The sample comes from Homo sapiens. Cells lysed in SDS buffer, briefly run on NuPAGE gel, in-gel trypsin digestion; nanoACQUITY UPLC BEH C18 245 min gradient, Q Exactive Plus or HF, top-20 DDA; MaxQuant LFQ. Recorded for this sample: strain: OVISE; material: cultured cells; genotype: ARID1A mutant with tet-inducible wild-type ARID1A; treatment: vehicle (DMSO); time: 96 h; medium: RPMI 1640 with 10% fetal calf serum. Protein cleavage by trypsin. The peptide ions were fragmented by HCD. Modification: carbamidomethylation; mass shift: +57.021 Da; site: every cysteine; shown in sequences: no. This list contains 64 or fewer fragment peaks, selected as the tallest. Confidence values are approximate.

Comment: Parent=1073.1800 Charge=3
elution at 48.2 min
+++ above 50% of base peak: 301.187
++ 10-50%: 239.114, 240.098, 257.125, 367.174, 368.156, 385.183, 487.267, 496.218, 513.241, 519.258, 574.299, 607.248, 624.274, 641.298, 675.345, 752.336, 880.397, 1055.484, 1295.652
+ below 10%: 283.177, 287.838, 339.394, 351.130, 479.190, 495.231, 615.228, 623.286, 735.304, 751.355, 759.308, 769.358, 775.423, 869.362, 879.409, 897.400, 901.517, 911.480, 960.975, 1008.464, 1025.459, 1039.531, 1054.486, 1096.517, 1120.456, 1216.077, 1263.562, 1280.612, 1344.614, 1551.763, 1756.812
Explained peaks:
b2-H2O: 239.114
b2-NH3: 240.098
b2: 257.125
y3-H2O: 283.177
y3: 301.187
b3-H2O: 367.174
b3-NH3: 368.156
b3: 385.183
y4: 487.267
b4-H2O: 495.231
b4-NH3: 496.218
b4: 513.241
y5: 574.299
b5-H2O: 623.286
b5-NH3: 624.274
b5: 641.298
y6: 675.345
b6-H2O: 751.355
b6-NH3: 752.336
b6: 769.358
b7-H2O: 879.409
b7-NH3: 880.397
y8: 911.480
y9: 1039.531
y20-NH3++: 1216.077
y11: 1295.652
y13: 1551.763
Candidate: QQQQQQQQQQQQQQQQQQHVTSWPGK selected as M+1
Confidence: fair, 80%
Also possible: something else (speculative, 20%)
Measured neutral mass: 3216.518 Da (M+1 peak)